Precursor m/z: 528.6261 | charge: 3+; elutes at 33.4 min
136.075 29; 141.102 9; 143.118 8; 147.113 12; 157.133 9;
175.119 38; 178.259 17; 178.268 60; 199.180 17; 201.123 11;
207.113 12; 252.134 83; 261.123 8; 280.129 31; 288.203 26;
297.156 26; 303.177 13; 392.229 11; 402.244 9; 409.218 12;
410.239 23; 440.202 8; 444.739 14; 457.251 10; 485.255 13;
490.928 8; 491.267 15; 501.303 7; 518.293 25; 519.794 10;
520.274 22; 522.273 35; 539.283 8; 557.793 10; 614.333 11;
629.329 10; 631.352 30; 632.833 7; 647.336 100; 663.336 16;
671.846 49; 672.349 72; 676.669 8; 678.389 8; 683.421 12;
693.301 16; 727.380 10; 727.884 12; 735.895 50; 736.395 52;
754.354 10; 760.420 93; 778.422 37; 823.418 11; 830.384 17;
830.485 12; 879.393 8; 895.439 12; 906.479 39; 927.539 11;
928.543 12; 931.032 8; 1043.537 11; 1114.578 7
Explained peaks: 175.119 [y1], 303.177 [y2], 402.244 [y3], 631.352 [y5], 778.422 [y6], 906.479 [y7], 1043.537 [y8], 522.273 [y8^2], 1114.578 [y9], 557.793 [y9^2], 614.333 [y10^2], 671.846 [y11^2], 735.895 [y12^2], 490.928 [y12^3], 678.389 [b6], 444.739 [y7-18^2], 663.336 [y11-17^2], 727.380 [y12-17^2], 632.833 [b11-17^2], 672.349 [y11^2 13C], 727.884 [y12-17^2 13C], 736.395 [y12^2 13C]
ID: IKDLAHQFTQVQR (99%)
PTMs: none
Molecular formula: C70H114N22O20
Bonds covered: 11 of 12
Order not fixed by the main ion series: T9-Q10

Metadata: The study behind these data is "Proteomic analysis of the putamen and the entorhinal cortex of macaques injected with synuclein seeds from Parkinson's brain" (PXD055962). Digestion protease: trypsin. Instrument: Orbitrap Fusion Lumos (fragmentation by HCD).